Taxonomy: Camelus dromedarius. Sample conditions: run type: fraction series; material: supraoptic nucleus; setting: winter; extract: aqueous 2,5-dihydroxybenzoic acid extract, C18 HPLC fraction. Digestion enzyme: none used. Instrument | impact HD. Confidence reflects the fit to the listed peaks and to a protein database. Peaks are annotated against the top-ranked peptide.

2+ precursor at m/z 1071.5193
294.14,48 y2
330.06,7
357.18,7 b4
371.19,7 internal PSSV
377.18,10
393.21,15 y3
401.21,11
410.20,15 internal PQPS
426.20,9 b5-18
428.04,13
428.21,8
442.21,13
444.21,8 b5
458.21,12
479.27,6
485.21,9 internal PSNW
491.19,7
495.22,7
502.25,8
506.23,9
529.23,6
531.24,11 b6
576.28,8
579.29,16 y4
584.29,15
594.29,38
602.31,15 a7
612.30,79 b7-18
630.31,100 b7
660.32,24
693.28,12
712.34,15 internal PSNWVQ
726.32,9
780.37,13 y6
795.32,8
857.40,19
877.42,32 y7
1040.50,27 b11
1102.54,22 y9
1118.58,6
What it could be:
* STAPSSVPNQAPQPSNWVQF (0.99)
Modifications: none
Chemical formula: C95H140N26O31
Calculated monoisotopic mass: 2141.0178 Da
Intensity explained: 63%
Backbone bonds with an ion: 10 of 19
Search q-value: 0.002
Protein: Adaptin ear-binding coat-associated protein 1 (Cadr_000029325, A0A5N4C5Q2)
Residues: 256-275
Neutral mass: 2141.024 Da